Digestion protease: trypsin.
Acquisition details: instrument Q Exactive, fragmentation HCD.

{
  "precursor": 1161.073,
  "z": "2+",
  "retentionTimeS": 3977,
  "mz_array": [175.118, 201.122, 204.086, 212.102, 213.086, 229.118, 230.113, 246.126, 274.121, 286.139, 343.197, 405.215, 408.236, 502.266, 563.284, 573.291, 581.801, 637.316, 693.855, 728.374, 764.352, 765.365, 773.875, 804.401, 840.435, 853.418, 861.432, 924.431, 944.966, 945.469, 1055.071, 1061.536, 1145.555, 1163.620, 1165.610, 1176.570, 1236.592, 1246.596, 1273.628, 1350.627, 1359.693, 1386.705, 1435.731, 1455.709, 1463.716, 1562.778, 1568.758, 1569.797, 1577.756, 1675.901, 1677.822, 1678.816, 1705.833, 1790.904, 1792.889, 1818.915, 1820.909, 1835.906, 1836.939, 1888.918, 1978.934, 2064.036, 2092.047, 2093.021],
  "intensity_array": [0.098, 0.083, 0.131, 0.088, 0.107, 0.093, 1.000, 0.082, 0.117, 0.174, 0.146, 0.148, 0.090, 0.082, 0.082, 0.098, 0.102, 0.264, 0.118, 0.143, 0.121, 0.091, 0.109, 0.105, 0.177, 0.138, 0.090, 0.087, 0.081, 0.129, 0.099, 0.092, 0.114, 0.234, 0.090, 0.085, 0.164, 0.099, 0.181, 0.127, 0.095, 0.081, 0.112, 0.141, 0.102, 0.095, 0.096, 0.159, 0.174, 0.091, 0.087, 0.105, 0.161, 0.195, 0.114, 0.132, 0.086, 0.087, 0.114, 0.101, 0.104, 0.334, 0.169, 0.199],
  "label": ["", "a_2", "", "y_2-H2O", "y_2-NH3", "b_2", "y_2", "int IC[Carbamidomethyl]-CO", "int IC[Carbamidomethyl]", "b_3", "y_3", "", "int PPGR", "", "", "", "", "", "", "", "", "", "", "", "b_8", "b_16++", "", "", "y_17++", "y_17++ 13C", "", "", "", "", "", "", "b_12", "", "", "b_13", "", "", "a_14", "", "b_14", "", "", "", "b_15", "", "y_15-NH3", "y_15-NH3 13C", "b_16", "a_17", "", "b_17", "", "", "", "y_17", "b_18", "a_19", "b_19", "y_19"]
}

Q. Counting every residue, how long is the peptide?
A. The peptide has 21 residues.

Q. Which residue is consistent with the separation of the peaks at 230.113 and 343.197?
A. Measured gap 113.084 versus residue mass 113.084: a match to leucine or isoleucine (L/I).

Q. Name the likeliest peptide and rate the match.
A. LDGFPPGRPSPDNLNQIC[Carbamidomethyl]LPN
Match confidence: secure, 99%

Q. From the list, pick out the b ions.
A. b2, b3, b8, b12, b13, b14, b15, b16, b17, b18 and b19.

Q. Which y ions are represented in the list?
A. y2, y3, y17 and y19.